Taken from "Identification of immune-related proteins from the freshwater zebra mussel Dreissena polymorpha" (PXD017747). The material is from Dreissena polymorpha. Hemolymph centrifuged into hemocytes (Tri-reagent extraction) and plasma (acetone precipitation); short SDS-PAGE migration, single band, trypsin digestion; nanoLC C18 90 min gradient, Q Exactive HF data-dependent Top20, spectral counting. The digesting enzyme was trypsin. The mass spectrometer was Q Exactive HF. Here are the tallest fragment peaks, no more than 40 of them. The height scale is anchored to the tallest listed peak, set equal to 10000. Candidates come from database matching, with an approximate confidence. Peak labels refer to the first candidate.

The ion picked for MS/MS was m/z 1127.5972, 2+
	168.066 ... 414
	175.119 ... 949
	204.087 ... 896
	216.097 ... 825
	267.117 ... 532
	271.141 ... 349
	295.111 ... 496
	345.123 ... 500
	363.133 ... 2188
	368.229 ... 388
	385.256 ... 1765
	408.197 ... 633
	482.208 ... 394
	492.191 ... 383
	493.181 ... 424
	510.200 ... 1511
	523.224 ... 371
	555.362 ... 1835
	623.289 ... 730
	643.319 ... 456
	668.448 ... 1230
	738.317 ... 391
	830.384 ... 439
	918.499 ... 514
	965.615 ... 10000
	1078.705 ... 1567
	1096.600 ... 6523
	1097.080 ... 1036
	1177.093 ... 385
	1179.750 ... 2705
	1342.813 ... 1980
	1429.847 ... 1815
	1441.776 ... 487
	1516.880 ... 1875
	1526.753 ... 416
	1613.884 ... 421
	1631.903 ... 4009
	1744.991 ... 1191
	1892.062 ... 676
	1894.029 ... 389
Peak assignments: 175.119 -> y1; 216.097 -> b2; 267.117 -> internal M(ox)F-28; 295.111 -> internal M(ox)F; 345.123 -> b3-18; 363.133 -> b3; 368.229 -> y3-17; 385.256 -> y3; 408.197 -> internal M(ox)FI; 482.208 -> a4; 492.191 -> b4-18; 493.181 -> b4-17; 510.200 -> b4; 523.224 -> internal M(ox)FID; 555.362 -> y5; 623.289 -> b5; 668.448 -> y6; 738.317 -> b6; 965.615 -> y9; 1078.705 -> y10; 1179.750 -> y11; 1342.813 -> y12; 1429.847 -> y13; 1516.880 -> y14; 1613.884 -> y15-18; 1631.903 -> y15; 1744.991 -> y16; 1892.062 -> y17
Putative peptide: NTM(ox)FIDSSYTIPTVIGLPLR [99%]
Mods: oxidation on M3 | Elemental formula: C102H164N24O31S | Share of listed intensity explained: 77% | Protein's organism: Dreissena polymorpha | Precursor neutral mass: 2253.180 Da | Stretches of unproven order: N1-T2, P12-V14, G16-L17, P18-L19